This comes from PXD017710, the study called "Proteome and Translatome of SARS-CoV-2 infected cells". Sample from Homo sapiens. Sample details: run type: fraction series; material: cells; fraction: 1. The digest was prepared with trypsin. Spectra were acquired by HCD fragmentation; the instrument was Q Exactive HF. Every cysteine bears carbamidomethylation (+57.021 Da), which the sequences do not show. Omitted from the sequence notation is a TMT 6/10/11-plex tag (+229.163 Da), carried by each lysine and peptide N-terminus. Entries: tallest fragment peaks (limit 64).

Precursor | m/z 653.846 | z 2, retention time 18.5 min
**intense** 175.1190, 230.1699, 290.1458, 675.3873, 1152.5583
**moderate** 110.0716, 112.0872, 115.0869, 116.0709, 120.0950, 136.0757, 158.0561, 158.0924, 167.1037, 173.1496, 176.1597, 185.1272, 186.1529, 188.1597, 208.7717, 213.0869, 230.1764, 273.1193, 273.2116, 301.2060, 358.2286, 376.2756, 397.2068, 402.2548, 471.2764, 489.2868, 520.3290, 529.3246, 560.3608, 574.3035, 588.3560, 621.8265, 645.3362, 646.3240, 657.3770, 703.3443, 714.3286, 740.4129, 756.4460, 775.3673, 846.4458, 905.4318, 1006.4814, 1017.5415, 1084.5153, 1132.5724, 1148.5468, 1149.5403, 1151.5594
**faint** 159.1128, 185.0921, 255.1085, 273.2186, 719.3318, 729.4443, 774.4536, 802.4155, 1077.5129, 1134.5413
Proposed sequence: ATSVSVQDDR [secure, 99%]
Modifications: only the fixed ones
Chemical formula: C50[13C]4H92N15[15N]O21
Theoretical neutral mass: 1305.6727 Da
Matched intensity: 57%
Cleavages seen: 8 of 9
Protein's organism: Homo sapiens
Interpreted peaks:
* 175.1190 = y1
* 290.1458 = y2
* 719.3318 = y6
* 905.4318 = y8
* 1006.4814 = y9
* 301.2060 = b1
* 402.2548 = b2
* 489.2868 = b3
* 588.3560 = b4
* 675.3873 = b5
* 774.4536 = b6
* 1017.5415 = b8
* 1132.5724 = b9
* 158.0924 = y1-NH3
* 273.1193 = y2-NH3
* 471.2764 = b3-H2O
* 657.3770 = b5-H2O
* 756.4460 = b6-H2O
* 273.2116 = a1
* 560.3608 = a4
* 645.3362 = prec-NH3++
* 112.0872 = imm(R-NH3)
* 230.1699 = tag ion